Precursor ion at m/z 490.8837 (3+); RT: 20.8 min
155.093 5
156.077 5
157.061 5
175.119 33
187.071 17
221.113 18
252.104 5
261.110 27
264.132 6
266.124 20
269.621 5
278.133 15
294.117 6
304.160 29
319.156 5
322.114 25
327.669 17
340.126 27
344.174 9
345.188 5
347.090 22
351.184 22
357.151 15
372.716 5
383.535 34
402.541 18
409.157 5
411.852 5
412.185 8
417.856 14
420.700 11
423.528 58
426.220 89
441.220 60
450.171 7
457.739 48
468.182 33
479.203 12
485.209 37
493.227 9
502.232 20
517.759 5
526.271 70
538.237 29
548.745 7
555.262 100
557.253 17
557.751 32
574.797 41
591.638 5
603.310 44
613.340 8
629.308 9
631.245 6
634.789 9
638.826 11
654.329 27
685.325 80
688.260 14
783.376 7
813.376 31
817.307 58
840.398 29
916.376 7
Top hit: SDHQYGEVNHER
Chance of being right: 99%
Not ruled out: none found
Modified residues: none; Molecular formula: C60H87N21O23; Precursor mass error: +0.6 ppm; Share of listed intensity explained: 54%; Precursor neutral mass: 1469.629 Da; Termini: one end was not made by the enzyme; Order taken from the database: S1-D2
Peak annotations: 555.262 y4; 441.220 y3; 423.528 y10^3; 817.307 b7; 485.209 precursor-17^3; 175.119 y1; 468.182 b4; 557.751 y9-17^2; 304.160 y2; 840.398 y7; 538.237 y4-17; 654.329 y5; 340.126 b3; 322.114 b3-18; 502.232 y8^2; 266.124 HQ internal; 221.113 y3^2; 327.669 y5^2; 557.253 y9-18^2; 187.071 GE internal; 278.133 y4^2; 688.260 b6; 420.700 y7^2; 493.227 y8-18^2; 634.789 y10^2; 412.185 y7-17^2; 450.171 b4-18; 783.376 y6; 916.376 b8; 631.245 b5; 409.157 b7^2; 269.621 y4-17^2; 319.156 y5-17^2

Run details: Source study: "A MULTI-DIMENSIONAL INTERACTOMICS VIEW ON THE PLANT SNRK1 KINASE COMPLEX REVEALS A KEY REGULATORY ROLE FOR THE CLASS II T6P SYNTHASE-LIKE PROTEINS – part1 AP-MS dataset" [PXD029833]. The biological material was derived from Arabidopsis thaliana. enzyme=trypsin.